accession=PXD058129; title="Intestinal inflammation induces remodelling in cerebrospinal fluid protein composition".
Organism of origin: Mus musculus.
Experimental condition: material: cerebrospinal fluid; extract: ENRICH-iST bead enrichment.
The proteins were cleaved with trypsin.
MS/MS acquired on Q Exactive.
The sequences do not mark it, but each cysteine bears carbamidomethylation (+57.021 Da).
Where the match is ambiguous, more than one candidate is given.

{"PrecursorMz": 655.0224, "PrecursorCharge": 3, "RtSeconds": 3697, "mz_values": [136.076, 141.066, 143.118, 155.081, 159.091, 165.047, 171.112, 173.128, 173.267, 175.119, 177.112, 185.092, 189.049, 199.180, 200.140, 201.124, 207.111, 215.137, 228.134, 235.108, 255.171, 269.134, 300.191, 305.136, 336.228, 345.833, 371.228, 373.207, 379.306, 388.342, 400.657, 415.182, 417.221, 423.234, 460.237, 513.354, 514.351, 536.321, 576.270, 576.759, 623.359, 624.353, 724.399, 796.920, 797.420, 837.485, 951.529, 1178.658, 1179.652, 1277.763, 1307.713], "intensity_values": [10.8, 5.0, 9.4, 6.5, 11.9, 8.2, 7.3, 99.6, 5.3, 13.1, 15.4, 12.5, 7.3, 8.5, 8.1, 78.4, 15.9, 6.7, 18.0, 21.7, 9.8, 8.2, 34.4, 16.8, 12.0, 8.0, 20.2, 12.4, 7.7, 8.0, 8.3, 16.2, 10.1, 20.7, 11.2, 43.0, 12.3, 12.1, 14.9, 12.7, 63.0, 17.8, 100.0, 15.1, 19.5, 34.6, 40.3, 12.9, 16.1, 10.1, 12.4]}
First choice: TVVAPSTEGGLNLTSTFLR (very high)
Modified residues: none | Theoretical neutral mass: 1962.0422 Da | Error: +1.6 ppm | Cleavages seen: 11 of 18 | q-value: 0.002 | Protein: Prostaglandin-H2 D-isomerase (Ptgds, O09114) | Species: Mus musculus | Stretches of unproven order: T1-V2, P5-T7, G9-L11, T16-L18
Annotation: 143.118: int. VA-CO | 171.112: int. VA | 173.128: a2 | 175.119: y1 | 185.092: int. PS | 200.140: int. LN-CO | 201.124: b2 | 228.134: int. LN | 300.191: b3 | 371.228: b4 | 415.182: int. PSTE | 536.321: y4 | 623.359: y5 | 724.399: y6 | 796.920: y15(2+) | 797.420: y15(2+) 13C | 837.485: y7 | 951.529: y8 | 1178.658: y11 | 1179.652: y11 13C | 1307.713: y12